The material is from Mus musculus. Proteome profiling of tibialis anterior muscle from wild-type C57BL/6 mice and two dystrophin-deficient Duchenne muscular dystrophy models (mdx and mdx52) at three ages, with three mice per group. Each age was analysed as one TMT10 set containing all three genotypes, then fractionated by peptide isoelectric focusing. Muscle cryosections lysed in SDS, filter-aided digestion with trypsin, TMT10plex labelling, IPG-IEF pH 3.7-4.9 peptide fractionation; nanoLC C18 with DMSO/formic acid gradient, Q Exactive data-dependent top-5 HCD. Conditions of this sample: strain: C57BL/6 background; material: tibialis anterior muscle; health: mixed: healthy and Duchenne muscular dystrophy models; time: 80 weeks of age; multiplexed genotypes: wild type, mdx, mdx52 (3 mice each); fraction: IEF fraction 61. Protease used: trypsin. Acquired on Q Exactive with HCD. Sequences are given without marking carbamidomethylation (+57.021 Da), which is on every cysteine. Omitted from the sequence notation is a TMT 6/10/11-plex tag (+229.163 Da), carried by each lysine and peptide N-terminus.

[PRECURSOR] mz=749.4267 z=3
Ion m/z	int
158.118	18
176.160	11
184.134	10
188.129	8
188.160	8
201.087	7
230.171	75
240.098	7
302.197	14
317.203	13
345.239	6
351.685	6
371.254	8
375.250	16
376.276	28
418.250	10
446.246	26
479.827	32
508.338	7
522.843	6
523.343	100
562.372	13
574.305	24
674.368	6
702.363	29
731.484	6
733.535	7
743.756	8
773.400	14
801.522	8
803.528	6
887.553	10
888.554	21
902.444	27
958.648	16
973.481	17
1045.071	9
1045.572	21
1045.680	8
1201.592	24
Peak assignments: internal-AE = 201.087, whole tag = 230.171, b1 = 317.203, y1 = 376.276, a2 = 418.250, b2 = 446.246, y4^2 = 479.827, y5^2 = 523.343, b3 = 574.305, a4 = 674.368, b4 = 702.363, y2 = 733.535, precursor-17^3 = 743.756, b5 = 773.400, b6 = 902.444, y4 = 958.648, b7 = 973.481, y5 = 1045.680, b9 = 1201.592
Proposed peptide: SEQQAEALDSPQKK (prob. 99%)
Mods: only the fixed ones; Formula: C88[13C]12H167N22[15N]3O32; Theoretical neutral mass: 2245.2523 Da; Error: +2.7 ppm; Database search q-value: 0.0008; Order taken from the database: L8-D9, P11-Q12